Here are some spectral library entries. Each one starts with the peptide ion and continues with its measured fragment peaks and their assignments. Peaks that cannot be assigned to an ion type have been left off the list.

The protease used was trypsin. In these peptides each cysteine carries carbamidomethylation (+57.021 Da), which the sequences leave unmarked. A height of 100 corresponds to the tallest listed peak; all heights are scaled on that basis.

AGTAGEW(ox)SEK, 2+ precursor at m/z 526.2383
101.0713, int 14 [a2]
102.0553, int 6 [immonium E]
129.0659, int 17 [b2]
129.1022, int 41 [y1-H2O]
130.0863, int 28 [y1-NH3]
147.1127, int 43 [y1]
212.1029, int 58 [b3-H2O]
230.1132, int 31 [b3]
258.1447, int 17 [y2-H2O]
276.1550, int 7 [y2]
283.1401, int 16 [b4-H2O]
363.1877, int 34 [y3]
453.2021, int 7 [y8-H2O 2+]
481.7131, int 39 [y9-H2O 2+]
565.2621, int 22 [y4]
694.3044, int 12 [y5]
751.3238, int 100 [y6]
822.3636, int 53 [y7]
962.4198, int 5 [y9-H2O]
Probability: 0.90

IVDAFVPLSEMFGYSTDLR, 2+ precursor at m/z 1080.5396
120.0806, int 3 [immonium F]
175.1191, int 2 [y1]
183.1484, int 1 [int(PL-CO)]
185.1644, int 6 [a2]
211.1433, int 2 [int(PL)]
213.1591, int 6 [b2]
219.1122, int 8 [int(AF)]
286.1387, int 6 [int(VDA)]
288.2020, int 25 [y2]
318.1797, int 6 [int(AFV)]
328.1856, int 17 [b3]
334.1385, int 19 [int(DAF)]
371.2286, int 2 [a4]
399.2224, int 16 [b4]
433.2068, int 34 [int(VDAF)]
487.2540, int 2 [y4-NH3]
504.2769, int 6 [y4]
518.2949, int 7 [a5]
546.2900, int 25 [b5]
617.3653, int 2 [a6]
645.3571, int 2 [b6]
758.3571, int 3 [y13 2+]
811.3912, int 8 [y7]
958.4590, int 6 [y8]
1089.5020, int 3 [y9]
1218.5428, int 3 [y10]
1305.5723, int 8 [y11]
1418.6609, int 2 [y12]
1419.6722, int 2 [y12 M+1]
1497.6904, int 2 [y13-H2O]
1498.6976, int 2 [y13-H2O M+1]
1515.7104, int 100 [y13]
1614.7809, int 10 [y14]
1761.8521, int 2 [y15]
1762.8555, int 5 [y15 M+1]
Probability: 0.85

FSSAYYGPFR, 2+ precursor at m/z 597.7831
120.0808, int 100 [immonium F]
136.0755, int 31 [immonium Y]
159.0761, int 4 [int(SA)]
175.1189, int 14 [y1]
207.1125, int 46 [a2]
217.0969, int 20 [b2-H2O]
228.0977, int 9 [int(SSA-H2O)]
235.1073, int 15 [b2]
246.1078, int 4 [int(SSA)]
304.1285, int 32 [b3-H2O]
322.1401, int 7 [b3]
375.1654, int 8 [b4-H2O]
402.2125, int 11 [y3-NH3]
409.1706, int 5 [int(SSAY)]
419.2396, int 9 [y3]
459.2344, int 18 [y4-NH3]
476.2607, int 52 [y4]
622.2939, int 8 [y5-NH3]
639.3235, int 79 [y5]
785.3561, int 4 [y6-NH3]
802.3865, int 60 [y6]
873.4234, int 24 [y7]
960.4562, int 68 [y8]
1029.4720, int 4 [y9-H2O]
1047.4875, int 36 [y9]
Probability: 0.99